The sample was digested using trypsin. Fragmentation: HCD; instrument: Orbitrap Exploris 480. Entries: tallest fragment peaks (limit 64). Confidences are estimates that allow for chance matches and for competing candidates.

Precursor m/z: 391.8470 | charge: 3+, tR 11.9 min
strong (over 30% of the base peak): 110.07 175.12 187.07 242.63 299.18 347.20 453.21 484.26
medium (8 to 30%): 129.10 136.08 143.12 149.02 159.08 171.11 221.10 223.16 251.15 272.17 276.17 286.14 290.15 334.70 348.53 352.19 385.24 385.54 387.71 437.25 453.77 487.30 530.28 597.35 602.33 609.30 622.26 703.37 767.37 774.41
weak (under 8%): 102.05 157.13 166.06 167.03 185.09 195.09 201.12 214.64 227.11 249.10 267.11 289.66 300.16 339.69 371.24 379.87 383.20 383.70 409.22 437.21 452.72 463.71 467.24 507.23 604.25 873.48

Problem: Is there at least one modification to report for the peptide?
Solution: No reportable modification.

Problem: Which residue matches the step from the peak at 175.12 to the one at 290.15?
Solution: The residue matching the gap of 115.03 is aspartate (D), residue mass 115.03.

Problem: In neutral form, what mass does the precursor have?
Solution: It is 1172.519 Da, since (m/z − 1.00728) × 3 gives that value.

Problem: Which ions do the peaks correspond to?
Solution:
175.12 y1+
290.15 y2+
453.21 y3+
227.11 y3++
609.30 y5+
767.37 y7+
452.72 y8++
622.26 b7+
604.25 b7-H2O+
185.09 a2+
507.23 int. PGHGTG
110.07 immonium H
136.08 immonium Y

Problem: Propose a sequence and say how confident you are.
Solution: DPGHGTGVYDR (99%)

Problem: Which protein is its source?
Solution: S8 family serine peptidase (C0Q91_22665, A0AB37XD34, Streptomyces albidoflavus), residues 675 to 685 (other genes whose proteins hold it: 1).